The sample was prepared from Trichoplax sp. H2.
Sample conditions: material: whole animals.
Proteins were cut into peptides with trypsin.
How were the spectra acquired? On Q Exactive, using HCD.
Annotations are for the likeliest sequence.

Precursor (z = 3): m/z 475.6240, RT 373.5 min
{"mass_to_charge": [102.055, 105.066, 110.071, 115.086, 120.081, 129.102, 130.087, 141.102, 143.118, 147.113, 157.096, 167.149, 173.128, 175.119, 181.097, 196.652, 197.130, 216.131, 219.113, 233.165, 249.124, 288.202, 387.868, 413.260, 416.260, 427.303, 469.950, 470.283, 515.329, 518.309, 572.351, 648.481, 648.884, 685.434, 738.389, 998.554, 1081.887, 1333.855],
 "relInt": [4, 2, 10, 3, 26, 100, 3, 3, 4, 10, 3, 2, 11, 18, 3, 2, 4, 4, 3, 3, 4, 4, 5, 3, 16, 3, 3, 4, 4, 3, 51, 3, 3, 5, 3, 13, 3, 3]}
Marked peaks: 102.055 (imm E) | 141.102 (b3-H2O²⁺) | 175.119 (y1) | 288.202 (y2) | 416.260 (y3) | 427.303 (b4) | 469.950 (precursor-NH3³⁺) | 470.283 (precursor-NH3³⁺ 13C) | 515.329 (y4) | 572.351 (y5) | 648.884 (y12²⁺) | 685.434 (y6) | 998.554 (y9)
Candidate peptides: {"KGLKPSEIGVQLR": "99%"}
Modifications: none
Formula: C63H113N19O18
Calculated mass: 1423.8511 Da
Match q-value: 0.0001
Precursor neutral mass: 1423.850 Da